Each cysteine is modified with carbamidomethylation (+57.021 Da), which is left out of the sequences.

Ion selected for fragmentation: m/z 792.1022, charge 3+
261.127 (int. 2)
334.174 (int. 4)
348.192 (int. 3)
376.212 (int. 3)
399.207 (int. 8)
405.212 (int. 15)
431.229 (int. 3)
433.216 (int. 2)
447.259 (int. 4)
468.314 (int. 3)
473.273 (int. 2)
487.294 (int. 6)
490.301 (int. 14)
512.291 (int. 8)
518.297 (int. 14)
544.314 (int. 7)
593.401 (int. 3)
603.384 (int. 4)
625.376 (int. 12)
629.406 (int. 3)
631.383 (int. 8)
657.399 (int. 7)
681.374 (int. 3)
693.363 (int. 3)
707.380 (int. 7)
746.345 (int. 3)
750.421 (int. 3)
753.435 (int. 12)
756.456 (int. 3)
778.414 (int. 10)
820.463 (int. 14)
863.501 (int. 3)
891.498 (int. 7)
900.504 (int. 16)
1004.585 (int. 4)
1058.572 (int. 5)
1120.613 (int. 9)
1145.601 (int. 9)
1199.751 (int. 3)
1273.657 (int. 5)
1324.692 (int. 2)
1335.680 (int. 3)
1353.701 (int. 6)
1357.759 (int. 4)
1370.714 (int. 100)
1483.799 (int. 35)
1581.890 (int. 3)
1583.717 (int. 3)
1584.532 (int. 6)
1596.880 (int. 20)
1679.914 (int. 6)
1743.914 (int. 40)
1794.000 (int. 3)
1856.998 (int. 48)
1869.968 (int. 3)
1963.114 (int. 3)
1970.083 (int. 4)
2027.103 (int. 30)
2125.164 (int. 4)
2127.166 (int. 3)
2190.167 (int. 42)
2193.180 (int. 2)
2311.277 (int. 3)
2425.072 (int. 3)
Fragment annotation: 399.207 is y3 +SHR; 512.291 is y4 +L; 625.376 is y5 +L; 753.435 is y6 +Q; 900.504 is y7 +F; 1058.572 is y9 +SA; 1145.601 is y10 +S; 1273.657 is y11 +Q; 1370.714 is y12 +P; 1483.799 is y13 +L; 1596.880 is y14 +L; 1743.914 is y15 +M[Oxidation]; 1856.998 is y16 +L; 1970.083 is y17 +L; 2027.103 is y18 +G; 2190.167 is y19 +Y; 348.192 is b3 +ALY; 405.212 is b4 +G; 518.297 is b5 +L; 631.383 is b6 +L; 778.414 is b7 +M[Oxidation]; 891.498 is b8 +L; 1004.585 is b9 +L; 1679.914 is y15-CH4SO; 1963.114 is y18-CH4SO; 490.301 is a5; 603.384 is a6; 750.421 is a7; 863.501 is a8; 261.127 is int(LM[Oxidation]); 334.174 is int(LYG); 431.229 is int(GLLM[Oxidation]); 447.259 is int(LYGL); 487.294 is int(LLM[Oxidation]L)
Putative peptide: ALYGLLM[Oxidation]LLPQSSAFQLLSHR
ID confidence: 0.99
Elemental formula: C109H176N28O29S; Monoisotopic mass: 2373.2879 Da; Explained intensity: 80%; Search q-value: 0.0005; From protein: Protein VAC14 homolog (Vac14, Q80WQ2); Species: Mus musculus; Measured neutral mass: 2373.285 Da

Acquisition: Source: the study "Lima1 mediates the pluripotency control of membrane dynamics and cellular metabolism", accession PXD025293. The sample derives from Mus musculus. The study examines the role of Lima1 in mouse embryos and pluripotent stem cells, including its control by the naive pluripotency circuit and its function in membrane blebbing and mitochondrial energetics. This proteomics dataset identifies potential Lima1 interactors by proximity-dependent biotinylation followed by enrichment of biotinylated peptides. Sample details: treatment: proximity-dependent biotinylation of Lima1 interactors; extract: anti-biotin antibody enrichment of biotinylated peptides. The protein sample was treated with trypsin for digestion. The measurements were made on timsTOF Pro. Fragment peaks have been charge-reduced to 1+ wherever their charge could be determined.